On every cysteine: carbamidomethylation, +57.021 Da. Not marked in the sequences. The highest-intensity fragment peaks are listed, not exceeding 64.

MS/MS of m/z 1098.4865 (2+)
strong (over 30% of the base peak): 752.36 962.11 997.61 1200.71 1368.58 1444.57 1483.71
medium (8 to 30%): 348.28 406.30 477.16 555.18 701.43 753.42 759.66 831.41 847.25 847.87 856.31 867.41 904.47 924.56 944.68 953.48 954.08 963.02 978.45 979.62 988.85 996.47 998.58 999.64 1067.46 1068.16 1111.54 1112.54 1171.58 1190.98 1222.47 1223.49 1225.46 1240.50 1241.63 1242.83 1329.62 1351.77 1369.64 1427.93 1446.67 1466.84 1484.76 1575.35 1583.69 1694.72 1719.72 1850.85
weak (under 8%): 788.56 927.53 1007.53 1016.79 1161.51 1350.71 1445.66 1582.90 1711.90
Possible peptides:
1. TTAPDQVDKEDEDFQESNK 99%
Modifications: none
Calculated monoisotopic mass: 2194.9502 Da
Mass error: +3.7 ppm
Share of listed intensity explained: 59%
Protein: Ceruloplasmin (CP, P00450)
Residues: 601-619
Taxon: Homo sapiens
Neutral mass: 2194.958 Da
Cleavage: one end was not made by the enzyme
Residues whose order the peaks leave open: P4-Q6, F14-Q15, S17-K19
Peak labels:
348.28  y3
477.16  y4
752.36  y6
753.42  y6+i
867.41  y7
904.47  y15-H2O^2
962.11  y16^2
978.45  y8-H2O
996.47  y8
997.61  y17^2
1067.46  b10-H2O
1111.54  y9
1112.54  y9+i
1200.71  b11
1222.47  y10-H2O
1240.50  y10
1329.62  b12
1350.71  y11-H2O
1368.58  y11
1369.64  y11+i
1444.57  b13
1445.66  b13+i
1483.71  y12
1484.76  y12+i
1582.90  y13
1719.72  b15

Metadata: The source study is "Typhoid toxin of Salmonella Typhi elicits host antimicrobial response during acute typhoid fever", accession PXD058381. Sample origin: Homo sapiens. The sample: material: blood plasma, immunodepleted of 14 abundant proteins. The digesting enzyme was trypsin. Instrument: LTQ Orbitrap Elite (fragmentation by CID). Fragment tolerance: 0.5 m/z.